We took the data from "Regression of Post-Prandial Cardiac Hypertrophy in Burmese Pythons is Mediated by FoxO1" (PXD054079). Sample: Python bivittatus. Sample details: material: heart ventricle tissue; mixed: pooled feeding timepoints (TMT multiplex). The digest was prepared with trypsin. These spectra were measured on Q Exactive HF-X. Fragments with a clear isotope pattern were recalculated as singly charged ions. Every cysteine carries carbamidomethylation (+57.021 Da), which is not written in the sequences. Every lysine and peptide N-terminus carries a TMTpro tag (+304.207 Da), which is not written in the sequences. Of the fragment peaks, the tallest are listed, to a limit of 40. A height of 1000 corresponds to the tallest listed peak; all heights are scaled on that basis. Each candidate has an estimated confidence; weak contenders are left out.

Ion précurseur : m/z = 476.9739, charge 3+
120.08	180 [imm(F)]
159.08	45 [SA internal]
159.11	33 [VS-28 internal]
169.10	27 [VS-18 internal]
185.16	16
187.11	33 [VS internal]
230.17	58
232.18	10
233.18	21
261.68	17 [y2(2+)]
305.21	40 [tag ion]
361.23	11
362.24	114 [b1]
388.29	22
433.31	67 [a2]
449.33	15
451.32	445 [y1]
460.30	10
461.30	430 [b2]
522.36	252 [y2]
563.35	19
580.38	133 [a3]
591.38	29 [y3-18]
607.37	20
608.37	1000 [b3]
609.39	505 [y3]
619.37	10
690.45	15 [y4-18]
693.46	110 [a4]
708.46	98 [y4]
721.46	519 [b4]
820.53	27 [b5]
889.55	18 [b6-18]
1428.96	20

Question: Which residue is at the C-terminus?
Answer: Lysine, K.

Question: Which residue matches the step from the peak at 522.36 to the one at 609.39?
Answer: The gap equals 87.03 and corresponds to serine (S), which has a residue mass of 87.03.

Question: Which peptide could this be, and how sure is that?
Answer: GVFIVSAK (confidence 99%)

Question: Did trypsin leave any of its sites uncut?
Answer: No, none.